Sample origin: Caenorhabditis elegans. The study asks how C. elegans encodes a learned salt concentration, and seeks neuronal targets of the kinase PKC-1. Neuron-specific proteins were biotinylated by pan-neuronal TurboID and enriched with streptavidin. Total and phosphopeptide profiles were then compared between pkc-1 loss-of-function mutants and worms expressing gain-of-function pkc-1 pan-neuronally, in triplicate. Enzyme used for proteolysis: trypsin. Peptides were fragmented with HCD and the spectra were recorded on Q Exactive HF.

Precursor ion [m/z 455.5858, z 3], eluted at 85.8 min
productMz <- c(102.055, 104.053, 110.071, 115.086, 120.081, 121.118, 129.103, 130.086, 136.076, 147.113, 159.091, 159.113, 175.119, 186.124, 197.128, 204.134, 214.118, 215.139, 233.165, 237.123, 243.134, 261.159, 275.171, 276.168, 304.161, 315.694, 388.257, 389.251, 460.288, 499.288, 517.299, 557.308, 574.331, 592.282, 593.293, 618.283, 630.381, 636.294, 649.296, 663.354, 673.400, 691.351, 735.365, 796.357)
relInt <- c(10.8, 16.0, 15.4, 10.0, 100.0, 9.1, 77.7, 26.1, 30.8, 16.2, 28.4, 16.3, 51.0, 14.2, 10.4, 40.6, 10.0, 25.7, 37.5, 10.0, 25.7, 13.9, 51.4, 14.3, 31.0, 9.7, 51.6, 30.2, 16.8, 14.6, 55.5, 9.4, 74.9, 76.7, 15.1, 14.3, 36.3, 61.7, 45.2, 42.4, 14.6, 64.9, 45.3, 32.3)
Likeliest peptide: KTYDAGVIELAGK (99%)
Modifications: none; Calculated mass: 1363.7347 Da; Bond coverage: 7 of 12; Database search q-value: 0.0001; Species: Caenorhabditis elegans; Measured neutral mass: 1363.736 Da; Order not shown by the fragments: K1-G6
Labelled peaks:
129.103,y1-H2O
636.294,b6
517.299,y5
388.257,y4
275.171,y3
735.365,b7
204.134,y2
630.381,y6
136.076,imm. Y
130.086,y1-NH3
147.113,y1
499.288,y5-H2O
618.283,b6-H2O
186.124,y2-H2O
102.055,imm. E
315.694,y6^2